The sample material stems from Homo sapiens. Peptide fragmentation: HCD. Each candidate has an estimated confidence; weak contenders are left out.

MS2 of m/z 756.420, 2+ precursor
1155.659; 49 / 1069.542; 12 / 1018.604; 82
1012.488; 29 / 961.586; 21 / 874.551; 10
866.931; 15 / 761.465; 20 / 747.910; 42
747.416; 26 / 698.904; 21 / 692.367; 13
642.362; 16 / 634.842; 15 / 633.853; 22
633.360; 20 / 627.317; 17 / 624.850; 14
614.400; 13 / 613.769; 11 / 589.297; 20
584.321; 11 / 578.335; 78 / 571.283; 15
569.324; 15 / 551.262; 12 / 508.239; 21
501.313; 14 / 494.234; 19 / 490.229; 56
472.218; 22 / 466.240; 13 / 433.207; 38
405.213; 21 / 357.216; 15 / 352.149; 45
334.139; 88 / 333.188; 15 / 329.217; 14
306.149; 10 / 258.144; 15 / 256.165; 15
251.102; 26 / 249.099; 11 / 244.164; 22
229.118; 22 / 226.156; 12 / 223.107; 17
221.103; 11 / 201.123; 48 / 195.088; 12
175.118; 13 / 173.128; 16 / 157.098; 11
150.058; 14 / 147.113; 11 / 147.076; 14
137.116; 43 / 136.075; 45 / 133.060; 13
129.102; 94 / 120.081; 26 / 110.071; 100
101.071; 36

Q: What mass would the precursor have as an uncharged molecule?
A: The neutral mass is 1510.825 Da, from (m/z − 1.00728) × 2.

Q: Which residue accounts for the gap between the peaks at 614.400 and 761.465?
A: The two peaks differ by 147.065; this matches phenylalanine (F), residue mass 147.068.

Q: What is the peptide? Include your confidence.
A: DLQHGSLFLRTPK (high)

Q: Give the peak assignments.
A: 147.113 is y1 +K, 244.164 is y2 +P, 501.313 is y4 +RT, 614.400 is y5 +L, 761.465 is y6 +F, 874.551 is y7 +L, 961.586 is y8 +S, 1018.604 is y9 +G, 1155.659 is y10 +H, 578.335 is y10^2, 642.362 is y11^2 +Q, 698.904 is y12^2 +L, 229.118 is b2 +DL, 494.234 is b4 +QH, 551.262 is b5 +G, 584.321 is b10^2, 634.842 is b11^2 +T, 129.102 is y1-H2O, 226.156 is y2-H2O, 569.324 is y10-H2O^2, 633.360 is y11-H2O^2, 633.853 is y11-NH3^2, 201.123 is a2, 466.240 is a4, 747.416 is prec-H2O^2, 747.910 is prec-NH3^2, 195.088 is int HG, 258.144 is int GSL, 405.213 is int GSLF, 101.071 is immonium Q, 110.071 is immonium H, 120.081 is immonium F

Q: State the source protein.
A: L-lactate dehydrogenase A chain (LDHA, P00338), residues 64 to 76.

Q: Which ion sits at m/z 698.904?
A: That's y12^2 at m/z 698.904, in other words the last 12 residues (LQHGSLFLRTPK), charge 2+.

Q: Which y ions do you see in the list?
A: y1, y2, y4, y5, y6, y7, y8, y9, y10, y11 and y12.

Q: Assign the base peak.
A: mz=110.071; ion=immonium H; description=the immonium ion of histidine